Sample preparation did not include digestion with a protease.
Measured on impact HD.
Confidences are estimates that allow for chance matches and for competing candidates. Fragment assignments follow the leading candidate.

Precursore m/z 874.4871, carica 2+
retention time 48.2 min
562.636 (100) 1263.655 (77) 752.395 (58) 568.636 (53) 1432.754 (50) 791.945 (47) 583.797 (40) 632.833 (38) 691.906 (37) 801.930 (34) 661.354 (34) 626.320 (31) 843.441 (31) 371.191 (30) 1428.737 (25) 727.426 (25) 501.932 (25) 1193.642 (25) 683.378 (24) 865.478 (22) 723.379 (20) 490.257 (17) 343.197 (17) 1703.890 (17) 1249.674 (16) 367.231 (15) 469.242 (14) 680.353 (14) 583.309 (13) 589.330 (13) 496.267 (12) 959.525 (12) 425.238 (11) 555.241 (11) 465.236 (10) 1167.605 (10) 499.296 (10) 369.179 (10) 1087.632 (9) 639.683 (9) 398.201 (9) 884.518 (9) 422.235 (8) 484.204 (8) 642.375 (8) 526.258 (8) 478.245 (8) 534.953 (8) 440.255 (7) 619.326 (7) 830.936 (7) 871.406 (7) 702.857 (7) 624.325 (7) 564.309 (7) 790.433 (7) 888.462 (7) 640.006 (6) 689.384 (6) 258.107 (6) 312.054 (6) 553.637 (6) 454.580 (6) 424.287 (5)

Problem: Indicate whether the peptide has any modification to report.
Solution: No, nothing to report.

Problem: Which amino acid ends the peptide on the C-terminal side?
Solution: F, that is, phenylalanine.

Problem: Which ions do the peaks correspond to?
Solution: 791.95 is b15^2+; 691.91 is b13^2+; 661.35 is y6; 371.19 is b4; 727.43 is b14^2+; 865.48 is precursor-H2O^2+; 343.20 is a4; 1249.67 is y11; 959.53 is b9; 465.24 is y4; 499.30 is b5; 1087.63 is b10; 884.52 is y8-H2O; 642.38 is b12^2+; 564.31 is y5; 689.38 is y12^2+; 258.11 is b3

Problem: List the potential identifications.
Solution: EAGLKPYSLKPVVAEF
Estimated probability: 0.99

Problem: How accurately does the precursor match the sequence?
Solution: A theoretical m/z of 874.4851 puts the error at +2.3 ppm.

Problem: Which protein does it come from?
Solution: Serotransferrin (Cadr_000000127, A0A5N4EKQ6), residues 87 to 102.

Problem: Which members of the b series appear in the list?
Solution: b3, b4, b5, b9, b10, b12, b13, b14 and b15.

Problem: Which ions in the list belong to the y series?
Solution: y4, y5, y6, y11 and y12.